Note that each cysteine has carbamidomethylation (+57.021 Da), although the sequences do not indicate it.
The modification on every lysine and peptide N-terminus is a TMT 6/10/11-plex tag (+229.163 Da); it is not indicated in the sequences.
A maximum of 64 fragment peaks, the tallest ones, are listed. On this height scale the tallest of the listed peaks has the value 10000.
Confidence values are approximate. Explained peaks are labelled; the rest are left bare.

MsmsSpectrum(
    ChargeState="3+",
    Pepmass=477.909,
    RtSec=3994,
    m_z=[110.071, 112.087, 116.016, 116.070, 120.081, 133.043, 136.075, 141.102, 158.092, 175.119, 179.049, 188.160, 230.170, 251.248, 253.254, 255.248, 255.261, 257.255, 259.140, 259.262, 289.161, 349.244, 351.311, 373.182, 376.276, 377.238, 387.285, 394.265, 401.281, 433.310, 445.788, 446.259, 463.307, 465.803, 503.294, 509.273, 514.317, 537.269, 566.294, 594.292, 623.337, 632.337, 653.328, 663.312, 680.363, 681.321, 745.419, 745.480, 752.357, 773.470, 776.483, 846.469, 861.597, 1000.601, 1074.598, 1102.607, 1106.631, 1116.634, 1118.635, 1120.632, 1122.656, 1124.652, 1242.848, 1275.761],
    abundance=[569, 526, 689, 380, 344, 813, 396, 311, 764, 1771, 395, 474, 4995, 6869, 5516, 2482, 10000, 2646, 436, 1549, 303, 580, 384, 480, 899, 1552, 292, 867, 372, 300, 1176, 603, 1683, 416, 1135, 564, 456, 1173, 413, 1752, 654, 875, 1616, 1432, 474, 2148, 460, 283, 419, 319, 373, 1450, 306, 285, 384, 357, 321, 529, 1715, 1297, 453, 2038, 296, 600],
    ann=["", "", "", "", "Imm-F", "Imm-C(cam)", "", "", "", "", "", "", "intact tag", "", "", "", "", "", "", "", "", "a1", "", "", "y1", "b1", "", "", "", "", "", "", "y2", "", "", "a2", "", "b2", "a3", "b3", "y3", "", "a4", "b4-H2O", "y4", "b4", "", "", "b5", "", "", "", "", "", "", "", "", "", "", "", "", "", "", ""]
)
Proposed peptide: FCGSAGCSK
Posterior probability: 0.99
Alternative assignments: -
PTMs: only the fixed ones | Share of listed intensity explained: 28% | Residues the ladder does not order: none
Likely interfering peptide: KTLEINTR, charge 3, m/z 478.30; its peaks: y1 175.119, y4 503.294, y5 632.337, y6 745.419, y7 846.469

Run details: The analysed material came from Mytilus galloprovincialis. Experimental condition: run type: fraction series; material: hemocytes; tmt mix: 5 control and 5 Vibrio splendidus infected pools; fraction: high pH fraction 6. Proteins were digested with trypsin. Instrument for these spectra: LTQ Orbitrap Elite.